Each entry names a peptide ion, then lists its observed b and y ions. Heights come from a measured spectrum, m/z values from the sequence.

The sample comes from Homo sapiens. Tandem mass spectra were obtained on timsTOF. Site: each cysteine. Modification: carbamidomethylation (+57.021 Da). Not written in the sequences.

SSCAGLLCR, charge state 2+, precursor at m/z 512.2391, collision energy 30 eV
335.102 307 b3
335.150 245 y2
448.234 586 y3
561.318 418 y4
618.339 351 y5
689.376 999 y6
849.407 312 y7
936.439 187 y8

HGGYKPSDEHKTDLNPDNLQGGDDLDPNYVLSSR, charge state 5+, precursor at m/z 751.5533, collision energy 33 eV
349.183 465 y3
462.267 563 y4
468.251 999 y8^2
554.744 529 b10^2
561.336 517 y5
669.315 981 b12^2
724.399 465 y6
726.829 494 b13^2
754.355 314 y14^2
783.371 488 b14^2
818.384 621 y15^2
838.442 349 y7
840.392 703 b15^2
935.495 320 y8
946.432 500 b17^2
971.422 273 b9
989.461 372 y18^2
1003.454 459 b18^2
1050.521 470 y9
1059.996 453 b19^2
1108.481 209 b10
1238.560 360 b23^2
1296.073 238 b24^2

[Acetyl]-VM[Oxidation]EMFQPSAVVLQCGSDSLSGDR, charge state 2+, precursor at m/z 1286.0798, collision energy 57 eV
434.199 960 y4
547.283 141 y5
634.315 628 y6
749.342 756 y7
893.396 717 y9
1053.427 115 y10
1181.485 256 y11
1294.569 999 y12

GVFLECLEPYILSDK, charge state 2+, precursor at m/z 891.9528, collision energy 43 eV
262.140 477 y2
304.166 999 b3
417.250 468 b4
462.256 945 y4
546.292 378 b5
575.340 693 y5
706.323 171 b6
819.407 495 b7
835.456 477 y7
964.499 747 y8
1077.583 216 y9
1237.613 378 y10
1321.650 162 b11
1366.656 369 y11
1434.734 81 b12

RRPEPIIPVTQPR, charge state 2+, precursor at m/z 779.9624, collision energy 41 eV
313.210 999 b2
539.305 975 b4
862.526 146 b7
1020.620 646 y9
1246.715 524 y11
1402.817 816 y12

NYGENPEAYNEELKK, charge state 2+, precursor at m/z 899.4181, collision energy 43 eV
335.135 361 b3
578.221 999 b5
804.316 486 b7
923.483 361 y7
994.520 562 y8
1123.563 250 y9
1220.616 541 y10
1334.659 347 y11